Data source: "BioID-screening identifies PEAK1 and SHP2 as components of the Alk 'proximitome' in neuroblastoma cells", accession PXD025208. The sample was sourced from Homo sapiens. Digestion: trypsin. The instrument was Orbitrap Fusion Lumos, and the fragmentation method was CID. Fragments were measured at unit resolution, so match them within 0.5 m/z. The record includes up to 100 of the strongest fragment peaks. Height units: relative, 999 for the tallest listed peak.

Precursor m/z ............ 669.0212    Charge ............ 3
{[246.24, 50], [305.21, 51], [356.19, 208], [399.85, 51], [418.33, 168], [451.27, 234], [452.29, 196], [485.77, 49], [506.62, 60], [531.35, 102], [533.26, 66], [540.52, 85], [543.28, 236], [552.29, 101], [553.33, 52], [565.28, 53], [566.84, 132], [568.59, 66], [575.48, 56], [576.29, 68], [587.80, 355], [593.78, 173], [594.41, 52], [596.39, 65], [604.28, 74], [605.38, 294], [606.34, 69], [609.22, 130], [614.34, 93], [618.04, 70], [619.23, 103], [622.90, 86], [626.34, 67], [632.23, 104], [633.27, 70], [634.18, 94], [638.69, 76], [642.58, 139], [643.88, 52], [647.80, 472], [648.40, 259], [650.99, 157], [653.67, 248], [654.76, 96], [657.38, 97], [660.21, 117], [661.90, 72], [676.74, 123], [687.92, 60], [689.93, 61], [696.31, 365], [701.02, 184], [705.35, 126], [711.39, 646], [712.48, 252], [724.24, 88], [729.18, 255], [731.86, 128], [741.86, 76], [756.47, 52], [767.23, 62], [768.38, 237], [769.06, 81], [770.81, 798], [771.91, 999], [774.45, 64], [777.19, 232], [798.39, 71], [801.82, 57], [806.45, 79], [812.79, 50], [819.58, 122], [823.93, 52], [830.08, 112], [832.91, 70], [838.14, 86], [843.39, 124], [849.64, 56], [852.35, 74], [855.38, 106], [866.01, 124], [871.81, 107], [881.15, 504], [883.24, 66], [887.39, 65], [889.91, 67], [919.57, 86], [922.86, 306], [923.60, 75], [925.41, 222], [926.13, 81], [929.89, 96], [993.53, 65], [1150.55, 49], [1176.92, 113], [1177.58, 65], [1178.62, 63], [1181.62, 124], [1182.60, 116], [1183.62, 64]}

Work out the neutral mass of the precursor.
(m/z − 1.00728) × 3 = 2004.042 Da.

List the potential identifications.
LLGPAPGVSWTAGSPAPAEAR
Probability: 0.99

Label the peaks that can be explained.
y2 246.24; y7^2 356.19; b6-H2O or b11-H2O^2 531.35; b11^2 540.52; y5 543.28; b12-H2O^2 566.84; b13^2 604.28; y6 614.34; b14^2 647.80; y13^2 650.99; b15^2 696.31; b8 705.35; y7 711.39; y7 13C 712.48; y15^2 729.18; b16^2 731.86; b9-H2O 774.45; y8 798.39; y9 855.38; y19^2 889.91; b12 1150.55

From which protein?
ALK tyrosine kinase receptor (ALK, Q9UM73), residues 101 to 121.

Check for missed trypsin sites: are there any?
Count: 0.